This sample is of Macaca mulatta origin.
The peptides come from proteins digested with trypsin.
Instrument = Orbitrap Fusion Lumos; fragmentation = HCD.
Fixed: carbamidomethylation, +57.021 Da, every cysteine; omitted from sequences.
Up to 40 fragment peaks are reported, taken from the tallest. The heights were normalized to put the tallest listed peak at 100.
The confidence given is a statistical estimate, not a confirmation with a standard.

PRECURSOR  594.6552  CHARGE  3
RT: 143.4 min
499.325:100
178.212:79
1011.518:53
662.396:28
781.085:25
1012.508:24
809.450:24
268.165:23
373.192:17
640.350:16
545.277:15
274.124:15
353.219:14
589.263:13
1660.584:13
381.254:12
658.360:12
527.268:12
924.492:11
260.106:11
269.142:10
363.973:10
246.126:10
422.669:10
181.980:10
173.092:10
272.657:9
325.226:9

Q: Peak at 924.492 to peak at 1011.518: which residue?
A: The spacing of 87.026 matches serine (S), whose residue mass is 87.032.

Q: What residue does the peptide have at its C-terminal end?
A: The residue is lysine (K).

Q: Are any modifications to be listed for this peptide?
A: Modifications to report: none.

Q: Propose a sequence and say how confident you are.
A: ATLVCLISDFYPGVVK
Assignment confidence: very strong, 99%

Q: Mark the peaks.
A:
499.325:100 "y5"
178.212:79 "n/a"
1011.518:53 "y9"
662.396:28 "y6"
781.085:25 "n/a"
1012.508:24 "n/a"
809.450:24 "y7"
268.165:23 "b3-H2O"
373.192:17 "internal-LVC"
640.350:16 "b6-H2O"
545.277:15 "b5"
274.124:15 "internal-CL"
353.219:14 "internal-PGVV"
589.263:13 "n/a"
1660.584:13 "n/a"
381.254:12 "n/a"
658.360:12 "b6"
527.268:12 "b5-H2O"
924.492:11 "y8"
260.106:11 "internal-VC"
269.142:10 "n/a"
363.973:10 "n/a"
246.126:10 "internal-CL-CO"
422.669:10 "n/a"
181.980:10 "n/a"
173.092:10 "b2"
272.657:9 "n/a"
325.226:9 "n/a"

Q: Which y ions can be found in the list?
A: y5, y6, y7, y8 and y9.

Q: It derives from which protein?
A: Ig-like domain-containing protein (F7GMK4), residues 162 to 177; number of other genes with the same peptide: 4.

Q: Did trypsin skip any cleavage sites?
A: Missed cleavages: none.